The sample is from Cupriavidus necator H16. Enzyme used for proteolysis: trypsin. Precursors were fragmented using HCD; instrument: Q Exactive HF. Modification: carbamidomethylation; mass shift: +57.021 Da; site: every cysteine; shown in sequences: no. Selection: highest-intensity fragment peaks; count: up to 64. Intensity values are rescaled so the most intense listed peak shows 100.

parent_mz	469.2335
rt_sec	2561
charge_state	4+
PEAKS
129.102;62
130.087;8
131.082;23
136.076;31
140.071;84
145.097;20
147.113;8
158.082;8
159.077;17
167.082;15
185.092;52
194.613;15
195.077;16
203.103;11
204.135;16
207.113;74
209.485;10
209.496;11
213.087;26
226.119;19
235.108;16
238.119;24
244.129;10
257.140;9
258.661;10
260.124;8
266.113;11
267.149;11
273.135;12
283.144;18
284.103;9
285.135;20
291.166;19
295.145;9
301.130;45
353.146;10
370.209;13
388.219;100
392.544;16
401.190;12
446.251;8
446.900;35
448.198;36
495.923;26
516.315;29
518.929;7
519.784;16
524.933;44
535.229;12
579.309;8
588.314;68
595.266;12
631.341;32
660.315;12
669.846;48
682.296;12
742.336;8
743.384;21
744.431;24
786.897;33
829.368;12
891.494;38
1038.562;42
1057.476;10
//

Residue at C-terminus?
The residue is lysine (K).

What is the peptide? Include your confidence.
ETASFYHFFLDKPSGK (firm, 99%)

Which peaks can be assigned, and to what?
y_1 (147.113); y_2 (204.135); y_3 (291.166); y_4 (388.219); y_4 2+ (194.613); y_5 (516.315); y_5 2+ (258.661); y_6 (631.341); y_7 (744.431); y_8 (891.494); y_8 2+ (446.251); y_9 (1038.562); y_9 2+ (519.784); y_10 2+ (588.314); y_10 3+ (392.544); y_11 2+ (669.846); y_11 3+ (446.900); y_12 2+ (743.384); y_12 3+ (495.923); y_13 2+ (786.897); y_13 3+ (524.933); y_1-H2O (129.102); y_1-NH3 (130.087); y_4-H2O (370.209); y_10-H2O 2+ (579.309); b_2-H2O (213.087); a_2 (203.103); int AS-CO (131.082); int AS (159.077); int PS-H2O (167.082); int PS (185.092); int SF-CO (207.113); int SF (235.108); int DK (244.129); int HF-CO (257.140); int TAS (260.124); int FF-CO (267.149); int YH-CO (273.135); int HF (285.135); int FF (295.145); int YH (301.130); int FYH (448.198); int SFYH (535.229); int FYHF (595.266); Imm-Y (136.076)

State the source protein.
NAD-reducing hydrogenase HoxS subunit alpha (hoxF, P22317), residues 54 to 69.

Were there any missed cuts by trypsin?
No missed cleavages.